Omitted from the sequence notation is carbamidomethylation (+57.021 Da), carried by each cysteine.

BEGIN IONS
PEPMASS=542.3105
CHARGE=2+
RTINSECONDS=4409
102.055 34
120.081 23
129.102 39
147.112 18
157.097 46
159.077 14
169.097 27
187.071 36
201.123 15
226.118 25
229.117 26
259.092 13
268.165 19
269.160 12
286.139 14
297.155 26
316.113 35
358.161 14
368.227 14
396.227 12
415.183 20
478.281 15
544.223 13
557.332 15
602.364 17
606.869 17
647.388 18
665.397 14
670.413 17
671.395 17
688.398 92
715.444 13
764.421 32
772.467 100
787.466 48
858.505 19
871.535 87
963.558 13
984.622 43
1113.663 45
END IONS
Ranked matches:
  AGPAVGLELTR (90%)
Mods: none | Elemental formula: C47H82N14O15 | Error: -1.8 ppm | Matched intensity: 28% | Bond coverage: 4 of 10 | Measured neutral mass: 1082.606 Da
Peak identities:
688.398: y6
787.466: y7
102.055: imm E
297.155: b4
226.118: b3
268.165: internal PAV
858.505: y8
478.281: y9^2
368.227: a5
396.227: b5
269.160: a4
Further peaks fit a co-eluting peptide: VGEEVEIVGIRPTTK, charge 3, m/z 542.97; its peaks: y1 147.112, b2 157.097, b3 286.139, b4 415.183, y5 602.364, y6 715.444, y7 772.467, y8 871.535, y9 984.622, y10 1113.663

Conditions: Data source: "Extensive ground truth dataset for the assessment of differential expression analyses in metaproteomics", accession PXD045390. Protease for the digest: trypsin. Instrument: Orbitrap Exploris 480; fragmentation: HCD.